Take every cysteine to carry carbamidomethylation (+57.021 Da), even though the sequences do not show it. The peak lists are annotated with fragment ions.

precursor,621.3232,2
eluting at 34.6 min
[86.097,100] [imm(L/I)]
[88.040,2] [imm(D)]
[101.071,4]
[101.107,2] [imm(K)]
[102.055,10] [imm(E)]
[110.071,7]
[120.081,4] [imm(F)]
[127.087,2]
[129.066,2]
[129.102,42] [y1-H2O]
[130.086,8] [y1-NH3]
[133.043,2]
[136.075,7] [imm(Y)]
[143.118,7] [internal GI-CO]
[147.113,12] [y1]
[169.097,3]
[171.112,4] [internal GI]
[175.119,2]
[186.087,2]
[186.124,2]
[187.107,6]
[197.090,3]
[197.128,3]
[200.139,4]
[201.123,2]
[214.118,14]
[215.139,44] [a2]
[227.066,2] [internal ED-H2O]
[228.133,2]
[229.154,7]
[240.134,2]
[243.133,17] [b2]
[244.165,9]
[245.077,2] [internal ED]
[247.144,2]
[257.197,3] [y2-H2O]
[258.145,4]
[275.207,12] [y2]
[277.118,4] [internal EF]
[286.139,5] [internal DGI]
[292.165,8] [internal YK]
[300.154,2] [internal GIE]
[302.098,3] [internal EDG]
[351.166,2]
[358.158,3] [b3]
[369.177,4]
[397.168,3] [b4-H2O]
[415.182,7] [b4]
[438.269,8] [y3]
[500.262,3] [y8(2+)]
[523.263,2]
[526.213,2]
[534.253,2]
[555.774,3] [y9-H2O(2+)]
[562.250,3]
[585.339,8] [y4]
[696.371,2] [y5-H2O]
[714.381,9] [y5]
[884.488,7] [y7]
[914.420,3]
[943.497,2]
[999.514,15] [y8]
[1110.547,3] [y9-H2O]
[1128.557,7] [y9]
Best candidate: LEDGIEFYKK
How sure: 0.99
Modified residues: none
Theoretical neutral mass: 1240.6340 Da
Error: -1.7 ppm
Protein: Pleckstrin (PLEK, P08567)
Precursor neutral mass: 1240.632 Da
Residues whose order the peaks leave open: none

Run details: The sample was taken from Homo sapiens. Recorded for this sample: clinical group: rheumatoid arthritis; material: CD14+ monocytes; treatment: tocilizumab; time: 4 months; method: LC-MS/MS Q Exactive. The peptide ions were fragmented by HCD.